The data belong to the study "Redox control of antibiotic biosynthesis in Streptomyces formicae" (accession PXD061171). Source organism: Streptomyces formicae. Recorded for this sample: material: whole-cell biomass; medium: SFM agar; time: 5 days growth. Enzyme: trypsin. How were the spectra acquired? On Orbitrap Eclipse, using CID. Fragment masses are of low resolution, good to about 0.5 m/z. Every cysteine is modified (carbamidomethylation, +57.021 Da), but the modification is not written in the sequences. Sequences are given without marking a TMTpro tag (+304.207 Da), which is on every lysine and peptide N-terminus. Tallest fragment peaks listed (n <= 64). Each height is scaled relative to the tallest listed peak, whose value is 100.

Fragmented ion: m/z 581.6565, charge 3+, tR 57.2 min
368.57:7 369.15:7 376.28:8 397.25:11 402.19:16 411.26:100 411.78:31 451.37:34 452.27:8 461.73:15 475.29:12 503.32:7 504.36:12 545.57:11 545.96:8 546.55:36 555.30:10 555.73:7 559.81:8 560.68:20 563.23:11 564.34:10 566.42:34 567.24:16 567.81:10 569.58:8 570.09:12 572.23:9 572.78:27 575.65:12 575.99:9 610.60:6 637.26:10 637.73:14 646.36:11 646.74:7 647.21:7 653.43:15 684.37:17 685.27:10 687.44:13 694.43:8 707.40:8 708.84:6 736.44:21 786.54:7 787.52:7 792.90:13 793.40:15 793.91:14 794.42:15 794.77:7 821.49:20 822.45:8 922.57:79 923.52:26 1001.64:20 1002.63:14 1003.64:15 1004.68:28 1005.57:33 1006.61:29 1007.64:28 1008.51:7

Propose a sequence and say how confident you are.
GQFVGEPASDK, very high, 99%

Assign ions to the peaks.
y1	451.37
y2	566.42
y3	653.43
y5	821.49
y5^2	411.26
y7^2	504.36
b4	736.44
b5	793.40
b5^2	397.25
b6	922.57
b6^2	461.73
b8^2	545.96
y4-NH3	707.40
precursor-H2O^3	575.99
y1+i	452.27
y2+i	567.24
y5+i	822.45
b6+i	923.52

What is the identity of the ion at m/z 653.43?
The ion y3 accounts for m/z 653.43: the last 3 residues (SDK), charge 1+.

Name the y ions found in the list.
y1, y2, y3, y5 and y7.